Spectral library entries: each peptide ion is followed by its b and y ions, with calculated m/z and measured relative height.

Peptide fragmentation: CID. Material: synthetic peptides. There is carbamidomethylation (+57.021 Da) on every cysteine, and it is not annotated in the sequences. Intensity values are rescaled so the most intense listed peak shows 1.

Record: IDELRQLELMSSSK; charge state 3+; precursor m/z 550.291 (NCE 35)
161.092:0.002 y3²⁺
204.608:0.017 y4²⁺
229.118:0.133 b2
234.145:0.035 y2
270.128:0.020 y5²⁺
314.177:0.024 b5²⁺
321.177:0.028 y3
326.670:0.057 y6²⁺
358.161:0.068 b3
378.206:0.047 b6²⁺
391.192:0.029 y7²⁺
408.209:0.190 y4
434.748:0.126 b7²⁺
447.734:0.022 y8²⁺
471.245:0.080 b4
499.269:0.319 b8²⁺
539.249:0.468 y5
555.811:0.030 b9²⁺
589.814:0.151 y10²⁺
621.332:0.063 b10²⁺
627.346:0.046 b5
646.356:0.250 y11²⁺
652.333:0.385 y6
664.848:0.037 b11²⁺
708.364:0.043 b12²⁺
710.877:1.000 y12²⁺
751.880:0.053 b13²⁺
755.405:0.090 b6
768.390:0.709 y13²⁺
781.376:0.229 y7
868.489:0.030 b7
894.460:0.038 y8
997.531:0.072 b8
1022.519:0.002 y9
1110.615:0.013 b9
1328.688:0.001 b11

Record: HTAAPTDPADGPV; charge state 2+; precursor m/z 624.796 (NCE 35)
215.139:0.221 y2
239.114:0.039 b2
272.160:0.188 y3
290.148:0.001 b6²⁺
310.151:0.034 b3
381.188:0.535 b4
387.187:0.121 y4
396.188:0.009 b8²⁺
431.706:0.009 b9²⁺
458.225:0.013 y5
478.241:0.011 b5
517.731:0.060 b11²⁺
555.277:0.898 y6
566.257:0.113 b12²⁺
579.289:0.138 b6
670.304:0.137 y7
694.315:1.000 b7
771.352:0.011 y8
791.368:0.024 b8
862.405:0.375 b9
868.405:0.612 y9
939.442:0.068 y10
977.432:0.458 b10
1010.479:0.010 y11
1034.454:0.574 b11
1111.527:0.002 y12

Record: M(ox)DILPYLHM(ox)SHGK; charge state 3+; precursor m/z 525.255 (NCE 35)
147.113:0.001 y1
171.100:0.002 y3²⁺
204.134:0.009 y2
263.070:0.113 b2
288.134:0.001 y5²⁺
341.193:0.008 y3
356.663:0.033 y6²⁺
376.154:0.262 b3
413.205:0.019 y7²⁺
428.225:0.016 y4
489.238:0.140 b4
494.737:0.085 y8²⁺
543.263:0.825 y9²⁺
573.770:0.008 b9²⁺
575.261:0.029 y5
586.291:0.008 b5
599.805:1.000 y10²⁺
617.286:0.012 b10²⁺
656.348:0.583 y11²⁺
685.815:0.013 b11²⁺
712.320:0.042 y6
713.861:0.221 y12²⁺
714.326:0.221 b12²⁺
749.354:0.011 b6
825.404:0.014 y7
862.438:0.007 b7
988.467:0.005 y8
1085.520:0.013 y9
1198.604:0.001 y10

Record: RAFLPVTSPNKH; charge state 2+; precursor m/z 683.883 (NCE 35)
228.146:0.004 b2
284.172:0.023 y2
342.177:0.004 y6²⁺
342.713:0.011 b6²⁺
375.214:0.025 b3
393.237:0.008 b7²⁺
398.215:0.021 y3
440.238:0.009 y8²⁺
485.279:0.012 b9²⁺
488.298:0.217 b4
495.267:0.149 y4
542.301:0.006 b10²⁺
570.314:0.029 y10²⁺
582.299:0.066 y5
585.351:0.052 b5
605.833:0.010 y11²⁺
606.348:0.068 b11²⁺
782.416:0.009 y7
785.467:0.157 b7
872.499:0.472 b8
879.468:0.131 y8
969.552:0.005 b9
992.552:0.011 y9
1083.595:0.151 b10
1139.621:0.007 y10
1210.658:0.028 y11
1211.690:1.000 b11

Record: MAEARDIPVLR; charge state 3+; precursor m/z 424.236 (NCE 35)
175.119:0.120 y1
203.085:0.127 b2
242.666:0.396 y4²⁺
280.136:0.016 b5²⁺
288.203:0.062 y2
299.208:0.012 y5²⁺
332.127:0.027 b3
337.650:0.100 b6²⁺
356.721:0.040 y6²⁺
387.271:0.090 y3
394.192:0.337 b7²⁺
403.165:0.015 b4
434.772:0.021 y7²⁺
442.718:0.033 b8²⁺
470.290:0.211 y8²⁺
484.324:0.683 y4
492.253:0.009 b9²⁺
534.812:0.771 y9²⁺
548.795:0.005 b10²⁺
559.266:0.008 b5
570.330:1.000 y10²⁺
597.408:0.026 y5
674.293:0.067 b6
712.435:0.009 y6
787.377:0.140 b7
983.498:0.001 b9

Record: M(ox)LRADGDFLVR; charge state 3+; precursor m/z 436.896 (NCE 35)
175.119:0.102 y1
194.139:0.053 y3²⁺
209.118:0.012 b3²⁺
244.636:0.015 b4²⁺
261.127:0.072 b2
267.674:0.380 y4²⁺
274.187:0.818 y2
302.150:0.177 b5²⁺
325.187:0.062 y5²⁺
330.660:0.065 b6²⁺
353.698:0.045 y6²⁺
387.271:1.000 y3
388.174:0.955 b7²⁺
417.228:0.106 b3
461.708:0.299 b8²⁺
488.265:0.032 b4
518.250:0.151 b9²⁺
524.780:0.292 y9²⁺
534.340:0.554 y4
567.784:0.049 b10²⁺
581.322:0.163 y10²⁺
603.292:0.092 b5
649.367:0.057 y5
660.313:0.071 b6
706.388:0.120 y6
775.340:0.394 b7
821.415:0.007 y7
892.452:0.004 y8
922.409:0.135 b8
1035.493:0.006 b9
1048.553:0.001 y9

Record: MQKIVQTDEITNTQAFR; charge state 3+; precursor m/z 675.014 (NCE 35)
197.116:0.013 y3²⁺
251.146:0.010 b4²⁺
260.106:0.088 b2
261.145:0.050 y4²⁺
311.669:0.033 y5²⁺
322.187:0.197 y2
364.710:0.027 b6²⁺
368.690:0.027 y6²⁺
388.201:0.074 b3
393.224:0.244 y3
415.234:0.040 b7²⁺
419.214:0.113 y7²⁺
472.747:0.219 b8²⁺
475.756:0.112 y8²⁺
501.285:0.145 b4
521.283:0.328 y4
537.268:0.479 b9²⁺
540.278:0.059 y9²⁺
593.810:0.412 b10²⁺
600.354:0.345 b5
622.331:0.434 y5
644.334:0.745 b11²⁺
648.315:0.321 y11²⁺
701.356:0.270 b12²⁺
712.344:0.145 y12²⁺
728.412:0.206 b6
736.374:0.635 y6
751.880:0.251 b13²⁺
761.878:0.099 y13²⁺
815.909:0.226 b14²⁺
818.420:0.101 y14²⁺
829.460:0.098 b7
837.421:1.000 y7
851.427:0.268 b15²⁺
882.468:0.230 y15²⁺
924.962:0.304 b16²⁺
944.487:0.089 b8
946.497:0.109 y16²⁺
950.505:0.173 y8
1073.530:0.243 b9
1079.548:0.061 y9
1186.614:0.199 b10
1194.575:0.032 y10
1287.661:0.033 b11
1295.623:0.020 y11
1401.704:0.003 b12
1502.752:0.004 b13